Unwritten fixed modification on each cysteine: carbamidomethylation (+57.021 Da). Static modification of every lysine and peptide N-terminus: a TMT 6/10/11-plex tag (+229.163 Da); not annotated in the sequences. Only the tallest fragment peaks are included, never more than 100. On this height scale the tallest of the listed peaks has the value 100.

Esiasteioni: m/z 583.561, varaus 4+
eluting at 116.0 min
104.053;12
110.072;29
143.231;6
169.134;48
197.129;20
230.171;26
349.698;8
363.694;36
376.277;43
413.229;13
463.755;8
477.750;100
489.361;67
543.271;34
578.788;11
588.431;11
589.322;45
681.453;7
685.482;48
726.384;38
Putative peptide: IMDHVEMAMEMVPVLK
Confidence: 99%
Calculated monoisotopic mass: 2330.2276 Da
Backbone bonds with an ion: 10 of 15
Protein's organism: Danio rerio
Annotated peaks:
* 477.750 = b6++
* 489.361 = y2
* 169.134 = int VP-CO
* 685.482 = y4
* 589.322 = b3
* 376.277 = y1
* 726.384 = b4
* 363.694 = b4++
* 543.271 = b7++
* 110.072 = immonium H
* 230.171 = cleaved tag
* 197.129 = int VP
* 413.229 = b5++
* 104.053 = immonium M
* 578.788 = b8++
* 588.431 = y3

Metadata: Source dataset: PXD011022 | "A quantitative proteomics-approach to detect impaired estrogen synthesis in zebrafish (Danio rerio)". Taxonomy: Danio rerio. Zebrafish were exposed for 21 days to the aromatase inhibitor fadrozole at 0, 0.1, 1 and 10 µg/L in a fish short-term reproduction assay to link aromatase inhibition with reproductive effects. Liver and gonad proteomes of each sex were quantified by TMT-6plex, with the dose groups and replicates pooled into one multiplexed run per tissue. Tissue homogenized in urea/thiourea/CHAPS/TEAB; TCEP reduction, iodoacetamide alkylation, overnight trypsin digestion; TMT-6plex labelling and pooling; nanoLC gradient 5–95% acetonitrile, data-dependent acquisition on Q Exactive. The sample: material: liver; time: 21 days exposure. The sample was digested using trypsin. Instrument used: Q Exactive.